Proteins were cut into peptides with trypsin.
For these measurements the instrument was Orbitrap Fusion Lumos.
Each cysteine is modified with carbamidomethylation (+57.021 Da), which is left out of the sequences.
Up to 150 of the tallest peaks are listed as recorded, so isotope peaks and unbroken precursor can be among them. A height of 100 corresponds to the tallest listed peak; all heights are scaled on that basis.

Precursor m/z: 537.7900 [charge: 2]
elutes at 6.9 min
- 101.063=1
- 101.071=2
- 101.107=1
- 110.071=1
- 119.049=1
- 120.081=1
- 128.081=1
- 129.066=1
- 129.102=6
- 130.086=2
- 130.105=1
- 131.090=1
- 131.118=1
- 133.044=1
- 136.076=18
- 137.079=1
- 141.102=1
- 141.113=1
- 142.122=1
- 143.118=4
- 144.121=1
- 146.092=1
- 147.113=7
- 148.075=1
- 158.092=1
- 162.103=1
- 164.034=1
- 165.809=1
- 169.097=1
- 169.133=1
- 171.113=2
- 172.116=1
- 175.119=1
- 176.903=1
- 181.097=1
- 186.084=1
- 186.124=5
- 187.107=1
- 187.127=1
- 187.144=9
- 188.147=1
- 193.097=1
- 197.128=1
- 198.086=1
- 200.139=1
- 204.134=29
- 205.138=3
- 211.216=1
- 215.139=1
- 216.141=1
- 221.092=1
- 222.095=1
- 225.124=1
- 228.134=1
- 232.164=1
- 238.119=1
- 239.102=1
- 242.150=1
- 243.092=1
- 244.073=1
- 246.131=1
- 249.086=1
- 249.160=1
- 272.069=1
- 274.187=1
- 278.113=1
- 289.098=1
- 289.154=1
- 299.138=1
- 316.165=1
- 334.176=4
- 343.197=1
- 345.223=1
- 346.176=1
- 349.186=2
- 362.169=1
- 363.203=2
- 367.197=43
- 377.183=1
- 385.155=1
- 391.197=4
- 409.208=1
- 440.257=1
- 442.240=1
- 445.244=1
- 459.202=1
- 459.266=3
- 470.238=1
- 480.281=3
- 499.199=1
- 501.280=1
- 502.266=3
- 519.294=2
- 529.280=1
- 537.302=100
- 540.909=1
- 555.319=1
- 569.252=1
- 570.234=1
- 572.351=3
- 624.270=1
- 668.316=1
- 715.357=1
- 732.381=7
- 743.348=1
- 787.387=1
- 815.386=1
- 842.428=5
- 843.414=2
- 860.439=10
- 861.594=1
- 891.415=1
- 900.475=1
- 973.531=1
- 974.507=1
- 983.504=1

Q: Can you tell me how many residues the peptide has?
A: Number of residues: 9.

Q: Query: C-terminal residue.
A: R (arginine).

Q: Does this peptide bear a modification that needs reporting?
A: No modification to report.

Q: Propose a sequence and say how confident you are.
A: TLQCLNAVR (99%)

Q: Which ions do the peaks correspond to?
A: 175.119 y1+ +R, 274.187 y2+ +V, 345.223 y3+ +A, 459.266 y4+ +N, 572.351 y5+ +L, 732.381 y6+ +C, 860.439 y7+ +Q, 973.531 y8+ +L, 215.139 b2+ +TL, 343.197 b3+ +Q, 158.092 y1-NH3+, 442.240 y4-NH3+, 555.319 y5-NH3+, 715.357 y6-NH3+, 843.414 y7-NH3+, 197.128 b2-H2O+, 187.144 a2+, 529.280 precursor-NH3++, 459.202 internal CLNA, 101.071 immonium Q, 133.044 immonium C(cam), 188.147 a2+ isotope, 216.141 b2+ isotope

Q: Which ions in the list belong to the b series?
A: b2 and b3.

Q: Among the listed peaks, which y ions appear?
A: y1, y2, y3, y4, y5, y6, y7 and y8.

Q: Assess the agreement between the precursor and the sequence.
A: Theory gives m/z 537.7899; the error is then +0.3 ppm.

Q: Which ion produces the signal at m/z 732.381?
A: The ion y6+ gives the peak at m/z 732.381; it corresponds to the last 6 residues (CLNAVR), charge 1+.